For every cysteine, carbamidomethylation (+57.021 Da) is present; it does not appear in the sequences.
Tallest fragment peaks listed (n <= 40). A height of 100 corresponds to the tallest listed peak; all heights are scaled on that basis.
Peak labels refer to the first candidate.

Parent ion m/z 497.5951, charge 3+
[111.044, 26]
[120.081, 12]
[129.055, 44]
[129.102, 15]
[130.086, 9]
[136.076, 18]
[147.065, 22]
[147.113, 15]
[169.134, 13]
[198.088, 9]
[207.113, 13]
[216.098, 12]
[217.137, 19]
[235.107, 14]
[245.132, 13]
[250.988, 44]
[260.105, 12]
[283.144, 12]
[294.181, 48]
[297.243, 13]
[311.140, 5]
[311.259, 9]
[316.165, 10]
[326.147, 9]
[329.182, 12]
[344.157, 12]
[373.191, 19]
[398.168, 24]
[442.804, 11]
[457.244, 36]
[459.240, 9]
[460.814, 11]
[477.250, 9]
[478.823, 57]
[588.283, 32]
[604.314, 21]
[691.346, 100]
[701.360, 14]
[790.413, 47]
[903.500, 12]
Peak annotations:
147.113: y1
294.181: y2
457.244: y3
604.314: y4
691.346: y5
790.413: y6
903.500: y7
245.132: b2
373.191: b3
588.283: b5
701.360: b6
129.102: y1-H2O
130.086: y1-NH3
217.137: a2
198.088: internal-QS-H2O
207.113: internal-SF-CO
216.098: internal-QS
235.107: internal-SF
260.105: internal-MQ
283.144: internal-FY-CO
311.140: internal-FY
326.147: internal-QSQ-H2O
329.182: internal-SQI
344.157: internal-QSQ
398.168: internal-SFY
120.081: Imm-F
136.076: Imm-Y
Match: IMQSQIVSFYFK
Match confidence: very high
PTMs: none
Monoisotopic mass: 1489.7639 Da
Error: -0.3 ppm
Share of listed intensity explained: 67%
Source protein: Interferon gamma (IFNG, P01579)
Precursor neutral mass: 1489.763 Da
Order not fixed by the main ion series: I1-M2, S4-Q5

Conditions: The sample analysed here came from Homo sapiens. enzyme=trypsin. Which fragmentation method? HCD.